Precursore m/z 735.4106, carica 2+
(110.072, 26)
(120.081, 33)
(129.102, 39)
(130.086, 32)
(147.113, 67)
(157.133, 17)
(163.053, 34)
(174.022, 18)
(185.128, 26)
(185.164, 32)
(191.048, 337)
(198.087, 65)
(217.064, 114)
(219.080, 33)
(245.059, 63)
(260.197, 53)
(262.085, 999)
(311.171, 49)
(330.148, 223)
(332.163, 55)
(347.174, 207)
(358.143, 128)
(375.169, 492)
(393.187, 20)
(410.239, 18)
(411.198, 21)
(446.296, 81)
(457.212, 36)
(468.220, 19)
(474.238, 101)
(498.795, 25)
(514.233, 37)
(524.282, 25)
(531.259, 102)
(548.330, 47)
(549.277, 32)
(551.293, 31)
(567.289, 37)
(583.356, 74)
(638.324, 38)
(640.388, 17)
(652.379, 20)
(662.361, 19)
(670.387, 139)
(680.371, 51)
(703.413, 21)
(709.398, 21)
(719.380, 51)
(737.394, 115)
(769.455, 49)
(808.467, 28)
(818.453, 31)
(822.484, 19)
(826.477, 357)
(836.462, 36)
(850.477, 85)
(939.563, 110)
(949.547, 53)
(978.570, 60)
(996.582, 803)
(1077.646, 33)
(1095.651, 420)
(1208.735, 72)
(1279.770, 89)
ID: [Carbamyl]-M[Oxidation]ALVGLGVSHSVLK - fairly confident, 90%
PTMs: carbamylation on the N-terminus and oxidation on M1; Chemical formula: C64H112N18O19S; Monoisotopic mass: 1468.8072 Da; Intensity explained: 78%; Organism: Mus musculus; Stretches of unproven order: S11-V12
Annotation: 110.072 -> H immonium, 129.102 -> y(1)-H2O, 130.086 -> y(1)-NH3, 147.113 -> y(1), 157.133 -> internal AL-CO, 163.053 -> a(1), 185.128 -> internal AL, 191.048 -> b(1), 198.087 -> b(2)-CH4SO, 260.197 -> y(2), 262.085 -> b(2), 311.171 -> b(3)-CH4SO, 347.174 -> a(3), 375.169 -> b(3), 410.239 -> b(4)-CH4SO, 411.198 -> internal VSHS, 446.296 -> y(4), 474.238 -> b(4), 498.795 -> y(10)++, 531.259 -> b(5), 548.330 -> y(11)++, 583.356 -> y(5), 640.388 -> y(13)++, 652.379 -> y(6)-H2O, 662.361 -> b(13)++, 670.387 -> y(6), 703.413 -> parent-CH4SO++, 769.455 -> y(7), 808.467 -> y(8)-H2O, 826.477 -> y(8), 939.563 -> y(9), 978.570 -> y(10)-H2O, 996.582 -> y(10), 1077.646 -> y(11)-H2O, 1095.651 -> y(11), 1208.735 -> y(12), 1279.770 -> y(13)

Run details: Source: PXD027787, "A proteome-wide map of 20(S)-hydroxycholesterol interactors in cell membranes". Taxon: Mus musculus. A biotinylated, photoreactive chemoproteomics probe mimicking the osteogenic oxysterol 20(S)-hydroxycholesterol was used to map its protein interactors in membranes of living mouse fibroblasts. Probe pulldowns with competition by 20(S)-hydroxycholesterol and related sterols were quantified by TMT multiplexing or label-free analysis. The peptides result from digestion with trypsin. Fragmented using HCD.